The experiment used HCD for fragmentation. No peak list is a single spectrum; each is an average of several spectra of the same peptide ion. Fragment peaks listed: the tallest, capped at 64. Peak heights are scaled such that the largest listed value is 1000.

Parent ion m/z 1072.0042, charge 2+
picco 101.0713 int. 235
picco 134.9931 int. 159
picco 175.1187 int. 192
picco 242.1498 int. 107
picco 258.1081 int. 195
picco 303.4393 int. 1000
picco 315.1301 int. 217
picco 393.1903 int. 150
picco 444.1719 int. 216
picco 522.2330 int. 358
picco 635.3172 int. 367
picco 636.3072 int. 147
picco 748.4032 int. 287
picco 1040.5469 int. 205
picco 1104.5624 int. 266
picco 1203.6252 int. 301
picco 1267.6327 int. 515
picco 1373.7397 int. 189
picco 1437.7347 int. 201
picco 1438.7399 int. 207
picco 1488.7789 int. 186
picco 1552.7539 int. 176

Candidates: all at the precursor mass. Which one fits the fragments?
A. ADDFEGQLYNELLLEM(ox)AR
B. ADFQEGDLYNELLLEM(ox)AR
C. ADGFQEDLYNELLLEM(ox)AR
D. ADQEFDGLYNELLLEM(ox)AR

ADQEFDGLYNELLLEM(ox)AR (D).

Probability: 99%
Fragment assignments: 175.1187 [y1 +R], 393.1903 [y3 +M(ox)A], 522.2330 [y4 +E], 635.3172 [y5 +L], 748.4032 [y6 +L], 1104.5624 [y9 +NEL], 1267.6327 [y10 +Y], 1437.7347 [y12 +GL], 1552.7539 [y13 +D], 315.1301 [b3 +ADQ], 444.1719 [b4 +E], 1203.6252 [y10-CH4SO], 1373.7397 [y12-CH4SO], 1488.7789 [y13-CH4SO], 258.1081 [internal QE], 101.0713 [imm(Q)], 1438.7399 [y12 isotope]